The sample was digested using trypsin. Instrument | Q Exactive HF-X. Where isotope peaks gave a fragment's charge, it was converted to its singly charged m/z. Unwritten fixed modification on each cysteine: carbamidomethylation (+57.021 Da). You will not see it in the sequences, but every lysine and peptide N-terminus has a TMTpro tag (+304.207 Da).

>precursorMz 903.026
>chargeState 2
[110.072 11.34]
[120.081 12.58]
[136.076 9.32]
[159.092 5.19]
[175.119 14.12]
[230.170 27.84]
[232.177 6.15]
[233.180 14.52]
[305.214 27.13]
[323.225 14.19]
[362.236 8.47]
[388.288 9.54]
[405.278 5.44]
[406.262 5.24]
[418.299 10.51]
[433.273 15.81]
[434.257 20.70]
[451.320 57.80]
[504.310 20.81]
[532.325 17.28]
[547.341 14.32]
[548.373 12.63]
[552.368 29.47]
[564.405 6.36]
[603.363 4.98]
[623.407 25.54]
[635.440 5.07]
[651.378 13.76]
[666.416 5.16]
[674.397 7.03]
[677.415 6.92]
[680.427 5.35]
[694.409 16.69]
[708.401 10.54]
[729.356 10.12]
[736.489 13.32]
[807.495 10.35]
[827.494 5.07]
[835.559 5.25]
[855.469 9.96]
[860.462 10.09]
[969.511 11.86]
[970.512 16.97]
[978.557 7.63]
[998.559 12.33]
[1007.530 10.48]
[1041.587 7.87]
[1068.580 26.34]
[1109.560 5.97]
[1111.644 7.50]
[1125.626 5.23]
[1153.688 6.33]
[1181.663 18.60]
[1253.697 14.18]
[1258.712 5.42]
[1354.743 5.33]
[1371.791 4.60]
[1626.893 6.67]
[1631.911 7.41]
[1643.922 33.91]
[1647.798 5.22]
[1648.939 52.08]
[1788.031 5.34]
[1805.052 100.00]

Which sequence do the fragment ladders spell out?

The precursor has m/z 903.026 and charge 2+, which gives a neutral mass of 1804.037 Da.

y series from the C-terminal end, starting value H2O + H+ (19.018):
y1 451.320: +432.302 = K(+304.21)
y2 552.368: +101.048 = T
y3 680.427: +128.059 = Q
y4 827.494: +147.067 = F
y6 998.559: +171.065 = a gap, perhaps G + N
y7 1111.644: +113.085 = L/I
y8 1258.712: +147.068 = F
y9 1371.791: +113.079 = L/I
From the final y ion to the full peptide (MH+): 433.25 = E with the terminal +304.21

b-ion series, N-terminus onward, starting at 1.007 (a proton):
b1 434.257: +433.250 = E with the terminal +304.21
b2 547.341: +113.084 = L/I
b3 694.409: +147.068 = F
b4 807.495: +113.086 = L/I
b6 978.557: +171.062 = a gap, perhaps G + N
b7 1125.626: +147.069 = F
b9 1354.743: +229.117 = a gap, perhaps Q + T
What is left from the last b ion to MH+ less water: 432.29 = K(+304.21)

Result: ELFL[gap 171.062]FQTK, incomplete where a mass is shown. Mass does not tell L from I, so L stands for either.

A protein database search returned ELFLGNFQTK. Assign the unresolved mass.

- GN: calculated 171.064, observed 171.062
Whole peptide: calculated 1804.038 Da, measured 1804.037.

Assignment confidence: 0.99
Peak labels:
immonium F	120.081
cleaved tag	305.214
a1	406.262
b1	434.257
y1	451.320
b2	547.341
y2	552.368
a3	666.416
y3	680.427
b3	694.409
b4	807.495
y4	827.494
b6	978.557
y6	998.559
y7	1111.644
b7	1125.626
y8	1258.712
b9	1354.743
y9	1371.791
precursor	1805.052